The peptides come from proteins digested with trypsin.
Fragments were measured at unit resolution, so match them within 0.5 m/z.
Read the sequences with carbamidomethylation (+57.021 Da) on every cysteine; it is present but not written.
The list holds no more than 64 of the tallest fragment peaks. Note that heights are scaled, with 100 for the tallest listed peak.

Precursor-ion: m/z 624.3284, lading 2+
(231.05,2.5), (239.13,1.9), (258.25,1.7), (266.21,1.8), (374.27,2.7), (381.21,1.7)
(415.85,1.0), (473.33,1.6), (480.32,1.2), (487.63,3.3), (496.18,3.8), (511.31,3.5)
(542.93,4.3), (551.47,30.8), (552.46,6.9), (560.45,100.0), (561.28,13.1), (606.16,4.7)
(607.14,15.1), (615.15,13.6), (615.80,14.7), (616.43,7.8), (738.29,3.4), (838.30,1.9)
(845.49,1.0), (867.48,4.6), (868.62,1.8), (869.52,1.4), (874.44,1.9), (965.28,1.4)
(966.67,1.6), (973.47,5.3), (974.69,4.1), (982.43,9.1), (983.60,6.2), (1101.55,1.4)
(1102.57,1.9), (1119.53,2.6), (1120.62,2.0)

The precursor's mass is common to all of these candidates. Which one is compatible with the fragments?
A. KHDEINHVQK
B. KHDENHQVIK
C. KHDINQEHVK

Option A.

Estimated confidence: 99%
Fragment matches:
y3: 374.27
b3: 381.21
y4: 511.31
b9++ or y9-H2O++: 551.47
y9++: 560.45
b5-NH3: 606.16
prec-H2O++: 615.15
y6: 738.29
y7: 867.48
y7 iso1: 868.62
b7: 874.44
b8: 973.47
y8: 982.43
y8 iso1: 983.60
y9: 1119.53
y9 iso1: 1120.62